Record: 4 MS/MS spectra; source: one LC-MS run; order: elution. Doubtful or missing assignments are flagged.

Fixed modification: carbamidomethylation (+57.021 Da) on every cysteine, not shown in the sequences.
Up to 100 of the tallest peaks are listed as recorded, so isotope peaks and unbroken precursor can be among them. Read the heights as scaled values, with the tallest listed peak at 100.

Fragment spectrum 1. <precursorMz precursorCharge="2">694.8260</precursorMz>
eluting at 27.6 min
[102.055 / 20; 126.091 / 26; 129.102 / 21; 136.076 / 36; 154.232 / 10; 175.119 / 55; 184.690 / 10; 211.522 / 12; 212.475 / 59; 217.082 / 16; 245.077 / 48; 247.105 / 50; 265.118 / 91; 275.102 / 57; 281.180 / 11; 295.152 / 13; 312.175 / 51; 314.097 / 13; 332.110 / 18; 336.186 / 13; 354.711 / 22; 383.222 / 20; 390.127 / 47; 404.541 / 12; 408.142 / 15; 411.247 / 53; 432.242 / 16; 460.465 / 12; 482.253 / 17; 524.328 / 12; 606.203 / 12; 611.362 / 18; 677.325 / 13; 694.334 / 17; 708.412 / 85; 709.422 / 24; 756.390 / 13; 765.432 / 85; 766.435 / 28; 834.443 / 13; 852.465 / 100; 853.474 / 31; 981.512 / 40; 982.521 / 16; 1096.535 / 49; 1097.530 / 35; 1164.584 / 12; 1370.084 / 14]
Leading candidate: no confident match
Neutral mass: 1387.637 Da

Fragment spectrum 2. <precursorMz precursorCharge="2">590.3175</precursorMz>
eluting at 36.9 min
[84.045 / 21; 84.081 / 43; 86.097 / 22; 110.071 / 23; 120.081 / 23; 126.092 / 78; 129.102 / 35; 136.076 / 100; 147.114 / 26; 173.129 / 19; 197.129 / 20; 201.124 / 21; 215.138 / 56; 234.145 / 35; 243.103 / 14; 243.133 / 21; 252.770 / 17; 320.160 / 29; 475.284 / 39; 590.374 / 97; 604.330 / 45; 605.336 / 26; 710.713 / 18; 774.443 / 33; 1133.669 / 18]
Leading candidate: no peptide assigned
Neutral mass: 1178.620 Da

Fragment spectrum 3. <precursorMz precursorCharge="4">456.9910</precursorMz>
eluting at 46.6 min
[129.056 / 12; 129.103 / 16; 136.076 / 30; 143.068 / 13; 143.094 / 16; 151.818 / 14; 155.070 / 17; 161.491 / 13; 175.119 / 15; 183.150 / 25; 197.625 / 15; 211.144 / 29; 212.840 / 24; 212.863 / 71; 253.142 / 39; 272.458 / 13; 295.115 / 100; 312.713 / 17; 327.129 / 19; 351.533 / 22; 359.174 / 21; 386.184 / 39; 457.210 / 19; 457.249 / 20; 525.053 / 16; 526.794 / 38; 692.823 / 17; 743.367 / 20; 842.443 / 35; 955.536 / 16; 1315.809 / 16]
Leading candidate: no peptide assigned
Neutral mass: 1823.935 Da

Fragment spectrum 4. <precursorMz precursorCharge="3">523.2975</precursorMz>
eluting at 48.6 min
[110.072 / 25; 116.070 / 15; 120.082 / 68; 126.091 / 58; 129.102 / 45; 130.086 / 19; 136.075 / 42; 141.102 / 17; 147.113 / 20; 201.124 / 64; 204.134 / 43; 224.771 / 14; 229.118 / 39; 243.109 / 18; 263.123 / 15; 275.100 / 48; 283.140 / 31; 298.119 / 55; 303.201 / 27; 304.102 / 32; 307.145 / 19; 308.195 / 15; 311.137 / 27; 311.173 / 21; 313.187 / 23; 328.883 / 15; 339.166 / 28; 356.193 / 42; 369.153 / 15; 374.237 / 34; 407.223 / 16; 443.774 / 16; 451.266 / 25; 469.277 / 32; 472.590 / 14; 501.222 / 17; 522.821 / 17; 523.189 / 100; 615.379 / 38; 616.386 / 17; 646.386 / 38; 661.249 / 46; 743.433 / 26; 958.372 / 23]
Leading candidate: no reliable match
Neutral mass: 1566.871 Da

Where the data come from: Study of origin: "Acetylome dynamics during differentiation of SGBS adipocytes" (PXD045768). This one is from Homo sapiens. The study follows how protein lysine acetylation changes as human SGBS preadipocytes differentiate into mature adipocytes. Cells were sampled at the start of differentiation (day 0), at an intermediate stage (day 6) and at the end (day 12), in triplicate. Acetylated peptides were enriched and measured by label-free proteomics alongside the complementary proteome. Urea lysis, reduction/alkylation, tryptic digestion, acetyl-lysine peptide immunoaffinity enrichment (PTMScan); label-free nanoLC C18 170 min gradient, Q Exactive HF positive-mode DDA top 10. The sample: strain: SGBS; material: differentiating adipocytes (cells); treatment: adipogenic differentiation; extract: acetyl-lysine immunoaffinity enriched peptides. Digestion enzyme: trypsin. Note that the instrument was Q Exactive HF.